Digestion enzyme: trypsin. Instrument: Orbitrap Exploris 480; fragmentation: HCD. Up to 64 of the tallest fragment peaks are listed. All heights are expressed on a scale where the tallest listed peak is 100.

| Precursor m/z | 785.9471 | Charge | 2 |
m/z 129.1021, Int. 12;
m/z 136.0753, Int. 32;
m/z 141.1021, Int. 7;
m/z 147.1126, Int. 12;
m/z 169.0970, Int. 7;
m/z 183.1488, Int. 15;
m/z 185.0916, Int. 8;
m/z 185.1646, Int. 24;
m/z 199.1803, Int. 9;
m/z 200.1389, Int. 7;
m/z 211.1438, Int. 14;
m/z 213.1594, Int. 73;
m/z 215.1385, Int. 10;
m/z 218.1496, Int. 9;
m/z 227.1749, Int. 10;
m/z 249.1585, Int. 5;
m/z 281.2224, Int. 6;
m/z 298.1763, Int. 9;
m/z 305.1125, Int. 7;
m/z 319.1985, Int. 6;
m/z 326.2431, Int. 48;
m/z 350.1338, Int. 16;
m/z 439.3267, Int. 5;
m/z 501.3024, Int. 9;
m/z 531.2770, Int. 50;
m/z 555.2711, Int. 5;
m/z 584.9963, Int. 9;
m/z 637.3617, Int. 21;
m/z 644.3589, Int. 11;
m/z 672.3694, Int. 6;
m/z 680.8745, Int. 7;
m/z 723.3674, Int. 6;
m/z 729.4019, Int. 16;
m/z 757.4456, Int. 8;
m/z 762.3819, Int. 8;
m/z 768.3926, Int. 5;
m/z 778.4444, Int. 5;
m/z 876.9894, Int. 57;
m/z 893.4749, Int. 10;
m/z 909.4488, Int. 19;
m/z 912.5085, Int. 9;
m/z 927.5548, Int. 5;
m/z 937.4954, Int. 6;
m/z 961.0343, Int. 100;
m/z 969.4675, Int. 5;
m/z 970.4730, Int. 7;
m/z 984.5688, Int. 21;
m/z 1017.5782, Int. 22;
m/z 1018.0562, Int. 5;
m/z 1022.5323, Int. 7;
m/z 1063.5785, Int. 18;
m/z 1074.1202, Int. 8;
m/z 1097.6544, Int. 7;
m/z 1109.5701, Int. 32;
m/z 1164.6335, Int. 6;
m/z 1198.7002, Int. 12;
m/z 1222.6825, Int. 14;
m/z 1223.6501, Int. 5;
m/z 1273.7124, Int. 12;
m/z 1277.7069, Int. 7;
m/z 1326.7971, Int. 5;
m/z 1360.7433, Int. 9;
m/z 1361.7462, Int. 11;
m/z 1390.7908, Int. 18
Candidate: IPSPIGIDAVLNYAK
Probability: 0.99
Competing matches: nothing close
Chemical formula: C73H119N17O21
Calculated mass: 1569.8766 Da
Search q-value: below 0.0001
Taxon: Bacteroides intestinalis
Neutral mass: 1569.880 Da
Fragment matches: 129.1021 (y1-18), 136.0753 (imm(Y)), 147.1126 (y1), 183.1488 (a2), 200.1389 (y2-18), 211.1438 (b2), 218.1496 (y2), 298.1763 (b3), 637.3617 (y12(2+)), 672.3694 (y13-17(2+)), 680.8745 (y13(2+)), 729.4019 (y14(2+)), 778.4444 (y7), 893.4749 (y8), 1063.5785 (y10), 1273.7124 (y12), 1360.7433 (y13), 1361.7462 (y13+i)